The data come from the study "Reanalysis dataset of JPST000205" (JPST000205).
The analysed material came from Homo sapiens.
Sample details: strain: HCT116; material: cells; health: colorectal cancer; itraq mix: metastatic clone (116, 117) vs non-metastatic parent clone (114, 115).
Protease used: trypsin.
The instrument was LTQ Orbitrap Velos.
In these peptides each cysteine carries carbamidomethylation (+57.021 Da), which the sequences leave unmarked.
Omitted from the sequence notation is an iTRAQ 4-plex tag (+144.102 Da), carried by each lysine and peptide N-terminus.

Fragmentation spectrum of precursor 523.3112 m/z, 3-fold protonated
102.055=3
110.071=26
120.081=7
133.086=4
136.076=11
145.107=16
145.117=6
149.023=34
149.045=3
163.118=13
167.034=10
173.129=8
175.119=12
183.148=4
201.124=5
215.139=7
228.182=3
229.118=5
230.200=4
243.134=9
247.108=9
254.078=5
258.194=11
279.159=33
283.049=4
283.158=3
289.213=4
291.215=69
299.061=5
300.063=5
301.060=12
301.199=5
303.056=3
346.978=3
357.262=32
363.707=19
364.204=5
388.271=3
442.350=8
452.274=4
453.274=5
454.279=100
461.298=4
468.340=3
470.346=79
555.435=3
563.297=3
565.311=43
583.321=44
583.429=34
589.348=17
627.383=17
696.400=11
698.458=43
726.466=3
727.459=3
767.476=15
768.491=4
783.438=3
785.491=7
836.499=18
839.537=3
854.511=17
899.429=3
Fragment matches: 291.215 (y1 +K), 454.279 (y2 +Y), 583.321 (y3 +E), 696.400 (y4 +L), 783.438 (y5 +S), 258.194 (b1 +I), 357.262 (b2 +V), 470.346 (b3 +L), 583.429 (b4 +L), 698.458 (b5 +D), 785.491 (b6 +S), 565.311 (y3-H2O), 283.158 (y3-H2O++), 767.476 (b6-H2O), 854.511 (b7-H2O), 230.200 (a1), 442.350 (a3), 555.435 (a4), 173.129 (int SL-CO), 201.124 (int SL), 215.139 (int LE-CO), 229.118 (int LD), 243.134 (int LE), 102.055 (imm. E), 136.076 (imm. Y)
Peptide matches:
  IVLLDSSLEYK (high, 99%)
Chemical formula: C67[13C]6H122N14[15N]2O21; Monoisotopic mass: 1566.9112 Da; Error: +0.3 ppm; Explained intensity: 63%; Bond coverage: 10 of 10; Protein: T-complex protein 1 subunit gamma (CCT3, P49368); Measured neutral mass: 1566.912 Da